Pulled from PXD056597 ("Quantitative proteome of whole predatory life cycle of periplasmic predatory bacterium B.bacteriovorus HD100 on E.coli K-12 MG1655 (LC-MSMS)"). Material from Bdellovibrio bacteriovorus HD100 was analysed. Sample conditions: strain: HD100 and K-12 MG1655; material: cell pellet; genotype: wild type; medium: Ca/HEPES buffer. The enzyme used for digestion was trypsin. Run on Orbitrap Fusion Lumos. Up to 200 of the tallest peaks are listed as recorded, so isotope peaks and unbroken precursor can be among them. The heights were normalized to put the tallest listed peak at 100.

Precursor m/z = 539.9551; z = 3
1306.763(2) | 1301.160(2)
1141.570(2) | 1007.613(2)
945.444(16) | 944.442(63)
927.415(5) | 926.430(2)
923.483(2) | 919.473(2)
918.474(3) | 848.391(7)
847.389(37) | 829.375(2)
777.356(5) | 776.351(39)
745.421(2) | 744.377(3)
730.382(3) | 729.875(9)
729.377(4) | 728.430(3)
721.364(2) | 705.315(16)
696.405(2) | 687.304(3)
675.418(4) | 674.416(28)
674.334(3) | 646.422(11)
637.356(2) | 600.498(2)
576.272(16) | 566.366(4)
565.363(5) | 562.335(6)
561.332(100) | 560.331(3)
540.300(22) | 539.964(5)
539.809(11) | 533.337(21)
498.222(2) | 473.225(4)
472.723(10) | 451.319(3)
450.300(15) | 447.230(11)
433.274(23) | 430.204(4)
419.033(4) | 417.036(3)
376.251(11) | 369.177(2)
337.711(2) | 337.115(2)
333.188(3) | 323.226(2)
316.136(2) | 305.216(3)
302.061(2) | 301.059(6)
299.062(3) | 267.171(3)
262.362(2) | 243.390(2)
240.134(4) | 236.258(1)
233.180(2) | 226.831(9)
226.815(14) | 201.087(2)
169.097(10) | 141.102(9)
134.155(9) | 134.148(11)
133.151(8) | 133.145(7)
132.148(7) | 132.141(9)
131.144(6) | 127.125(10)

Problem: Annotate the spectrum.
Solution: y3 (333.188) | y4 (447.230) | y5 (576.272) | y6 (705.315) | y7 (776.351) | y8 (847.389) | y9 (944.442) | y9++ (472.723) | b1 (376.251) | b2 (433.274) | b3 (561.332) | b4 (674.416) | y4-NH3 (430.204) | y6-H2O (687.304) | y8-H2O (829.375) | y9-H2O (926.430) | y9-NH3 (927.415) | a3 (533.337) | a4 (646.422) | internal-PA-CO (141.102) | internal-PA (169.097) | internal-AE (201.087) | internal-PAA (240.134) | internal-PAAE (369.177) | internal-PAAEE (498.222) | tag ion (305.216) | reporter (127.125) | reporter (131.144) | reporter (132.141) | reporter (132.148) | reporter (133.145) | reporter (133.151) | reporter (134.148) | reporter (134.155) | y9++ isotope (473.225) | b3 isotope (562.335) | b4 isotope (675.418) | y7 isotope (777.356) | y8 isotope (848.391) | y9 isotope (945.444)

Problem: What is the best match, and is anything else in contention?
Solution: {"(tmtpro)-AGQLPAAEENGTR": 0.99}

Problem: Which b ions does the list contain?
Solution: b1, b2, b3 and b4.